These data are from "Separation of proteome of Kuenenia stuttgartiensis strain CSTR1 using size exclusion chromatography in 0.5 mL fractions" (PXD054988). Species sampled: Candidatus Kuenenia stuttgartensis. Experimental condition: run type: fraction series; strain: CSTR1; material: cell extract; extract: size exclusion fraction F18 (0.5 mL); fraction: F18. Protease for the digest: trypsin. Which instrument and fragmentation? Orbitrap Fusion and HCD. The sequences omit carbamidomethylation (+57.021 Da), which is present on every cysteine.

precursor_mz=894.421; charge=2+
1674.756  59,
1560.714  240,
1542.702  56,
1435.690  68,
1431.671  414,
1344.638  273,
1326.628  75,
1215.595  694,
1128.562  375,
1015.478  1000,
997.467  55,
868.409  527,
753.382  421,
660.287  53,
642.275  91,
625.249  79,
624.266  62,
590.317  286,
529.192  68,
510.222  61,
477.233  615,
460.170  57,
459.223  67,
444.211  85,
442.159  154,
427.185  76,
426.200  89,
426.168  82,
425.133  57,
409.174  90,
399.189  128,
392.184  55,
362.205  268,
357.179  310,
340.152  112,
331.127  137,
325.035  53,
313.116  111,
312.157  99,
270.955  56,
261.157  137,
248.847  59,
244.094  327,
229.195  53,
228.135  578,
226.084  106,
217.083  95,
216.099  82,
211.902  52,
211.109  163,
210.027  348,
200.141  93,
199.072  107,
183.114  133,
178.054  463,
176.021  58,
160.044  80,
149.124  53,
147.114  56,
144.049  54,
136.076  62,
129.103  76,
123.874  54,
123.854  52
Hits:
* INESESLFDYIDTNK (99%)
Formula: C78H118N18O30
Theoretical neutral mass: 1786.8261 Da
Share of listed intensity explained: 78%
Protein's organism: Kuenenia stuttgartiensis
Measured neutral mass: 1786.827 Da
Residues the ladder does not order: none
Ions assigned:
- 147.114: y1+
- 261.157: y2+
- 362.205: y3+
- 477.233: y4+
- 590.317: y5+
- 753.382: y6+
- 868.409: y7+
- 1015.478: y8+
- 1128.562: y9+
- 1215.595: y10+
- 1344.638: y11+
- 1431.671: y12+
- 1560.714: y13+
- 1674.756: y14+
- 228.135: b2+
- 357.179: b3+
- 444.211: b4+
- 660.287: b6+
- 129.103: y1-H2O+
- 459.223: y4-H2O+
- 997.467: y8-H2O+
- 1326.628: y11-H2O+
- 1542.702: y13-H2O+
- 211.109: b2-NH3+
- 340.152: b3-NH3+
- 426.200: b4-H2O+
- 427.185: b4-NH3+
- 642.275: b6-H2O+
- 200.141: a2+
- 199.072: int ES-H2O
- 216.099: int TN
- 217.083: int ES
- 226.084: int NE-H2O
- 244.094: int NE
- 313.116: int NES-H2O
- 331.127: int NES
- 392.184: int DYI
- 426.168: int FDY
- 460.170: int NESE
- 136.076: immonium Y